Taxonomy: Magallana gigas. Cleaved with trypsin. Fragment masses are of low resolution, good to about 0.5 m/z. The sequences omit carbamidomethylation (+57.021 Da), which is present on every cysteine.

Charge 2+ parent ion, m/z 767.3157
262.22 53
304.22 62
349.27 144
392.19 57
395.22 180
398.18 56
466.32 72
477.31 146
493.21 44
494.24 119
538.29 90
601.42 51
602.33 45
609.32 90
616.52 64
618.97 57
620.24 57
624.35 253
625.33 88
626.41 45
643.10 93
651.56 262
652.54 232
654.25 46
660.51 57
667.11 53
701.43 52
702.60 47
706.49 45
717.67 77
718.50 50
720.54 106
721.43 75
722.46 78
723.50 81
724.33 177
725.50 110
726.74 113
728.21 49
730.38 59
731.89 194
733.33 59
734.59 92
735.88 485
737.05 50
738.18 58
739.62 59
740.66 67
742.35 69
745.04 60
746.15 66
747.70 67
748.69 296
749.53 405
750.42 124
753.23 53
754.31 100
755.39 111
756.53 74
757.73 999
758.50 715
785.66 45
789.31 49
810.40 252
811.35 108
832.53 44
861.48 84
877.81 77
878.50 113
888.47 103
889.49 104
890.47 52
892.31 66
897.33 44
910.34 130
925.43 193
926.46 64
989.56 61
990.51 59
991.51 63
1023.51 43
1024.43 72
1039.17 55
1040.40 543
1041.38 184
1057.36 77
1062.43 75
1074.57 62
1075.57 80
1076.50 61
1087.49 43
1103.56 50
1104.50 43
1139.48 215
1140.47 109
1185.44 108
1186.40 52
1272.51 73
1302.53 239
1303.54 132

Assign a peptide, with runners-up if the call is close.
ACYVDDGEFQSSR
Match probability: 0.99

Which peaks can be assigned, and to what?
- y2, 262.22
- y3, 349.27
- b3, 395.22
- a4, 466.32
- y4, 477.31
- b4, 494.24
- b5, 609.32
- y5, 624.35
- y5 isotope, 625.33
- b6, 724.33
- y12 2+, 731.89
- y7, 810.40
- y7 isotope, 811.35
- b8-H2O, 892.31
- b8, 910.34
- y8, 925.43
- y8 isotope, 926.46
- y9-NH3, 1023.51
- y9, 1040.40
- y9 isotope, 1041.38
- b9, 1057.36
- y10, 1139.48
- y10 isotope, 1140.47
- b10, 1185.44
- b10 isotope, 1186.40
- b11, 1272.51
- y11, 1302.53
- y11 isotope, 1303.54

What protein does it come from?
FAD-binding FR-type domain-containing protein (A0A8W8JC22), residues 367 to 379.

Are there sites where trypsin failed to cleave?
None were missed.

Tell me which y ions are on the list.
y2, y3, y4, y5, y7, y8, y9, y10, y11 and y12.

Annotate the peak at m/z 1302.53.
m/z 1302.53 = y11; the last 11 residues (YVDDGEFQSSR), charge 1+.